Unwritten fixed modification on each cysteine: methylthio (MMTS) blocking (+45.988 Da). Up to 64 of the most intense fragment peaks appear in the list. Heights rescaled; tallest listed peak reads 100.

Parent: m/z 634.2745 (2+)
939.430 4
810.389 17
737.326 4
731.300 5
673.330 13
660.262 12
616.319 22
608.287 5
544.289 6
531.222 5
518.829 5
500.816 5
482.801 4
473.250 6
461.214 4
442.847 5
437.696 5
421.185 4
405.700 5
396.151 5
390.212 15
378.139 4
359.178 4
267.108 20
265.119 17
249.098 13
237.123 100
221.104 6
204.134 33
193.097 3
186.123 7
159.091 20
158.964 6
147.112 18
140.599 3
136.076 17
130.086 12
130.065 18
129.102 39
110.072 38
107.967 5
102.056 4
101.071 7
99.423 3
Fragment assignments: Imm-E 102.056 | Imm-H 110.072 | y1-18 129.102 | y1-17 130.086 | Imm-Y 136.076 | y1 147.112 | Imm-W 159.091 | y2-18 186.123 | y2 204.134 | a2 237.123 | int(EH-18) 249.098 | b2 265.119 | int(EH) 267.108 | int(EHE-18) 378.139 | y3 390.212 | int(EHE) 396.151 | y7-64^2+ 405.700 | y7^2+ 437.696 | y4-64 473.250 | b4 531.222 | y5-64 544.289 | y5 608.287 | b5 660.262 | y6-64 673.330 | b6 731.300 | y6 737.326 | y7-64 810.389 | y8-64 939.430
Proposed peptide: TYEHEAM[Oxidation]WGK - 99%
PTMs: oxidation on M7
Calculated mass: 1266.5339 Da
Mass error: +0.4 ppm
Backbone bonds with an ion: 8 of 9
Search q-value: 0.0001
Taxon: Homo sapiens
Observed mass: 1266.534 Da

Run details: The sample was obtained from Homo sapiens. Proteolytic enzyme: trypsin. Acquisition details: instrument Q Exactive, fragmentation HCD.